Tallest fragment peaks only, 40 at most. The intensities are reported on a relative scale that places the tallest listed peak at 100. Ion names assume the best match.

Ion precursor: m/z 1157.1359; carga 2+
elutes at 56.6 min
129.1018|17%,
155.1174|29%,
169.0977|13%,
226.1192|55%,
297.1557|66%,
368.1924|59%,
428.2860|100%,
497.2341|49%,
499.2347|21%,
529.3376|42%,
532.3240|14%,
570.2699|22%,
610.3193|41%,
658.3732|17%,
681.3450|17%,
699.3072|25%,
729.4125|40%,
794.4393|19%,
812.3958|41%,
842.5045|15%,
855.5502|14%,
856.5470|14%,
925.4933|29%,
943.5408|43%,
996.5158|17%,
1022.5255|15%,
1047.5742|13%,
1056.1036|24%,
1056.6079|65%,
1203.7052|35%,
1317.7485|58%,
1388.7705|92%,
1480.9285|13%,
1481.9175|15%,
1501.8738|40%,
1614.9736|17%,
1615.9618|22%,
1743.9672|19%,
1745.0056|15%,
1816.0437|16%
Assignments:
- y4+, 428.2860
- y5+ +T, 529.3376
- y6+ +E, 658.3732
- y7+ +A, 729.4125
- y8+ +L, 842.5045
- y9+ +T, 943.5408
- y11+ +FI, 1203.7052
- y12+ +N, 1317.7485
- y13+ +A, 1388.7705
- y14+ +L, 1501.8738
- y15+ +L, 1614.9736
- y16+ +E, 1743.9672
- y20++, 1056.1036
- b5+, 499.2347
- b6+ +A, 570.2699
- b7+ +E, 699.3072
- b8+ +L, 812.3958
- b9+ +L, 925.4933
- b10+ +A, 996.5158
- y1-H2O+, 129.1018
- y20-NH3++, 1047.5742
- int AP, 169.0977
- int PQ, 226.1192
- int APQ, 297.1557
- int APQA, 368.1924
- int PQAAE, 497.2341
- int PQAAEL, 610.3193
Candidate: MAPQAAELLANFITLAETPALK (prob. 99%)
Modifications: none; Precursor mass error: +5.3 ppm; Matched intensity: 79%; Cleavages seen: 14 of 21; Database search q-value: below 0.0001

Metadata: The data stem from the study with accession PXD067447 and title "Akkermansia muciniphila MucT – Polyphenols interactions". Taxon: Akkermansia muciniphila ATCC BAA-835. Experimental condition: strain: MucT (ATCC BAA-835); material: cells; medium: basal medium; treatment: vehicle control; time: 12 h. Proteins were digested with trypsin. The measurements used Orbitrap Exploris 480 as the mass spectrometer and HCD for fragmentation.